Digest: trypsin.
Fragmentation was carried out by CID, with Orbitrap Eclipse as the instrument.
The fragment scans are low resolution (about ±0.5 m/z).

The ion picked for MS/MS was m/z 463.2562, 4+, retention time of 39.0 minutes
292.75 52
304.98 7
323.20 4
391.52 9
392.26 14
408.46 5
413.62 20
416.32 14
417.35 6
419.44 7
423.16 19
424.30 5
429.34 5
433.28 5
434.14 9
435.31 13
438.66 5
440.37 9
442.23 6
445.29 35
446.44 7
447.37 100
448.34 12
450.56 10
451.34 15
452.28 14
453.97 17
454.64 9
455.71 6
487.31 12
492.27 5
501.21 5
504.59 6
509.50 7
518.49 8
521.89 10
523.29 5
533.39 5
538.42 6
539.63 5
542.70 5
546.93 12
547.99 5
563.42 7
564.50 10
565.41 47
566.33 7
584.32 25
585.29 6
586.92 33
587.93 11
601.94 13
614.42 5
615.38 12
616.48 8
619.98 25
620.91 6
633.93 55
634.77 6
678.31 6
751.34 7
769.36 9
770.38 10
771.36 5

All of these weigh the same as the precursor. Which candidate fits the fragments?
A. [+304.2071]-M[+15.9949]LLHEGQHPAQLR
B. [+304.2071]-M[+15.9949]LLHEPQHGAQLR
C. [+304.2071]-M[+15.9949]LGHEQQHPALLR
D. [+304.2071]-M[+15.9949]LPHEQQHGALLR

[+304.2071]-M[+15.9949]LLHEGQHPAQLR (A). The counts of b and y ions that match are 18 for A, 14 for B, 6 for C and 4 for D.

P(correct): 99%
Matched peaks:
y5++ 292.75
y3+ 416.32
y8++ 453.97
y4+ 487.31
y9++ 518.49
b2+ or b7++ 565.41
y5+ 584.32
y5+ 13C 585.29
y10++ 586.92
b8++ 633.93